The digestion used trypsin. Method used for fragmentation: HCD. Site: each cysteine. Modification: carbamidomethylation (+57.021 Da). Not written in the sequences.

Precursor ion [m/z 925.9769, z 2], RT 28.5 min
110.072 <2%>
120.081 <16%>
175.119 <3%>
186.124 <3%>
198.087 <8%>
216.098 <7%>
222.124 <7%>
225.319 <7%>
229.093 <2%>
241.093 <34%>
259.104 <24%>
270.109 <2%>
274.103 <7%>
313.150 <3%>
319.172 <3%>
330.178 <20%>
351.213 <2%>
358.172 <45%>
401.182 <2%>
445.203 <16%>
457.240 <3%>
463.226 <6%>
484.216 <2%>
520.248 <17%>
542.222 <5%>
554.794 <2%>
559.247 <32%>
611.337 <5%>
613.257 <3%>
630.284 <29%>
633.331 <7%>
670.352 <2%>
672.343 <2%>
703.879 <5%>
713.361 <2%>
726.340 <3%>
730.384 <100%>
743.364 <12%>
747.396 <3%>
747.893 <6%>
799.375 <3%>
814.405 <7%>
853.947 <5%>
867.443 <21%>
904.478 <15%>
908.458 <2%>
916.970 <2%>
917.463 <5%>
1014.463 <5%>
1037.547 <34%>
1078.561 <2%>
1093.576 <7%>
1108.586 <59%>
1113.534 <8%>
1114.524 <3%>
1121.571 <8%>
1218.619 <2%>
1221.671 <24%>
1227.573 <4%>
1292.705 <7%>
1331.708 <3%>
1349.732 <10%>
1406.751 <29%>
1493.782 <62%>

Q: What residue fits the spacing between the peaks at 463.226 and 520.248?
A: The spacing comes out at 57.022. That corresponds to glycine (G), residue mass 57.021.

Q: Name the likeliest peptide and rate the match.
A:
#1 [Carbamyl]-TNVSGGAIALGHPLGGSGSR, highly likely

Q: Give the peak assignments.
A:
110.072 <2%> imm(H)
120.081 <16%> unknown
175.119 <3%> y1
186.124 <3%> unknown
198.087 <8%> unknown
216.098 <7%> unknown
222.124 <7%> unknown
225.319 <7%> unknown
229.093 <2%> unknown
241.093 <34%> b2-H2O
259.104 <24%> b2
270.109 <2%> unknown
274.103 <7%> unknown
313.150 <3%> unknown
319.172 <3%> y3
330.178 <20%> a3
351.213 <2%> unknown
358.172 <45%> b3
401.182 <2%> unknown
445.203 <16%> b4
457.240 <3%> unknown
463.226 <6%> y5
484.216 <2%> b5-H2O
520.248 <17%> y6
542.222 <5%> b6-NH3
554.794 <2%> y12^2
559.247 <32%> b6
611.337 <5%> y13^2
613.257 <3%> b7-NH3
630.284 <29%> b7
633.331 <7%> y7
670.352 <2%> unknown
672.343 <2%> unknown
703.879 <5%> y16^2
713.361 <2%> y8-NH3
726.340 <3%> b8-NH3
730.384 <100%> y8
743.364 <12%> b8
747.396 <3%> y17^2
747.893 <6%> unknown
799.375 <3%> unknown
814.405 <7%> b9
853.947 <5%> y19^2
867.443 <21%> y9
904.478 <15%> unknown
908.458 <2%> unknown
916.970 <2%> parent-H2O^2
917.463 <5%> parent-NH3^2
1014.463 <5%> unknown
1037.547 <34%> y11
1078.561 <2%> unknown
1093.576 <7%> a12
1108.586 <59%> y12
1113.534 <8%> unknown
1114.524 <3%> unknown
1121.571 <8%> b12
1218.619 <2%> b13
1221.671 <24%> y13
1227.573 <4%> unknown
1292.705 <7%> y14
1331.708 <3%> b14
1349.732 <10%> y15
1406.751 <29%> y16
1493.782 <62%> y17

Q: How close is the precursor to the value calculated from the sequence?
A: The theoretical value, m/z 925.9770, yields a relative error of -0.1 ppm.